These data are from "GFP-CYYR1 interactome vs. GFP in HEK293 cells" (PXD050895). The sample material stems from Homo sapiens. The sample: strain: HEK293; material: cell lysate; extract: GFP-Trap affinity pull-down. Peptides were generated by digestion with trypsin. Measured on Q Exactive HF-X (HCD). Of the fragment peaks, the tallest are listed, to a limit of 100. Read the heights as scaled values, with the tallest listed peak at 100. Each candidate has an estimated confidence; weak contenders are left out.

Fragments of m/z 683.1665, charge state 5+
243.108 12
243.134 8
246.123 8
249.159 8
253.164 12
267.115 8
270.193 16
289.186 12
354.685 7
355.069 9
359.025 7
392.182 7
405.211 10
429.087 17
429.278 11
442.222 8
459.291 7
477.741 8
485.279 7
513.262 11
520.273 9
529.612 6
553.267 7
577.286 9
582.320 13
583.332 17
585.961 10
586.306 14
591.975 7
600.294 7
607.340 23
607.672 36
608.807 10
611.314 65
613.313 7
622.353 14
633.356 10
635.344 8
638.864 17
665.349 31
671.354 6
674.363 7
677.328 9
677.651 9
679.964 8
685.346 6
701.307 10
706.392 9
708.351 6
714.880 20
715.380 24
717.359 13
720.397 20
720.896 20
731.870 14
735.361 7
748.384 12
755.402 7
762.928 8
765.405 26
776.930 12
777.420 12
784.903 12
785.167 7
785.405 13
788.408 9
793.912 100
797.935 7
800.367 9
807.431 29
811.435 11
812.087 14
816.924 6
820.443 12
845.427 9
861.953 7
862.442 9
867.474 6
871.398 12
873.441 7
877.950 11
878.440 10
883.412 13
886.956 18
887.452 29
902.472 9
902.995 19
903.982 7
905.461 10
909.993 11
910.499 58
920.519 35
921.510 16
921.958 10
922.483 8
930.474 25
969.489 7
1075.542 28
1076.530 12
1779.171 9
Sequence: LRPEDPVLKDLYLSWGTVLERDGHYAVAAK
Chance of being right: 99%
Modifications: none
Chemical formula: C156H243N41O45
Precursor error: -0.7 ppm
Share of listed intensity explained: 49%
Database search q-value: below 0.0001
Species: Homo sapiens
Precursor neutral mass: 3410.796 Da
Order taken from the database: L1-R2, P3-D5, K9-D10, E20-H24, A26-V27, A28-K30
Ion assignments:
mz,ion
289.186,y3
459.291,y5
622.353,y6
608.807,y11++
665.349,y12++
714.880,y13++
765.405,y14++
793.912,y15++
529.612,y15+++
886.956,y16++
930.474,y17++
270.193,b2
611.314,b5
354.685,b6++
807.431,b7
920.519,b8
582.320,b10++
638.864,b11++
720.397,b12++
776.930,b13++
820.443,b14++
600.294,y11-NH3++
784.903,y15-H2O++
785.405,y15-NH3++
877.950,y16-H2O++
878.440,y16-NH3++
921.958,y17-NH3++
253.164,b2-NH3
811.435,b14-H2O++
243.134,internal LE
392.182,internal DLY
405.211,internal YAVA
520.273,internal KDLY
715.380,y13++ M+1
720.896,b12++ M+1
887.452,y16++ M+1